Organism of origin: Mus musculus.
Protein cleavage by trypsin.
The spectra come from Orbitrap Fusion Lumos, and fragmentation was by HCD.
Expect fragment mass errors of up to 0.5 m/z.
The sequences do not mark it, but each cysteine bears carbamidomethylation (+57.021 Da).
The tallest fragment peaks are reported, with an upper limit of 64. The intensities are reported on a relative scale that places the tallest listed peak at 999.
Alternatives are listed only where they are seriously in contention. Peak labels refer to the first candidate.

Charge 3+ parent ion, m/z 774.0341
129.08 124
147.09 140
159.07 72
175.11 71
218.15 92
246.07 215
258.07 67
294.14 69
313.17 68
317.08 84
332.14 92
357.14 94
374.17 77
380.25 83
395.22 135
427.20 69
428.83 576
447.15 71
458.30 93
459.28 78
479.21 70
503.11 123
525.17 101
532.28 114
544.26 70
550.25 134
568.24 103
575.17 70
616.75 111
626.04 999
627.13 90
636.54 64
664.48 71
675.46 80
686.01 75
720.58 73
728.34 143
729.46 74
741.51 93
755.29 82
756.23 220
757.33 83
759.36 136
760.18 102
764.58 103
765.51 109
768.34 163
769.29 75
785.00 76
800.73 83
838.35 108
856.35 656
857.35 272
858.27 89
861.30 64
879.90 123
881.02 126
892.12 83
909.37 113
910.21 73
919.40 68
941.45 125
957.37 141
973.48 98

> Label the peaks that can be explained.
y12^2+	626.04
y8	856.35
y8^2+	428.83
y8 M+1	857.35
b2	246.07
b8	728.34
y9	957.37
y1	147.09
y7	759.36
y1-18	129.08
b5	503.11
y19^2+	909.37
y8-18	838.35
b4-17	357.14
a2	218.15
y3	332.14
b3	317.08
y7^2+	380.25
b4	374.17
b8 M+1	729.46
y4	447.15
y9^2+	479.21
y2-17	258.07

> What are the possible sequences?
NMAGEPGAGPSTPPVTPPSQDGQK, 99%

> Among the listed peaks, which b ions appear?
b2, b3, b4, b5 and b8.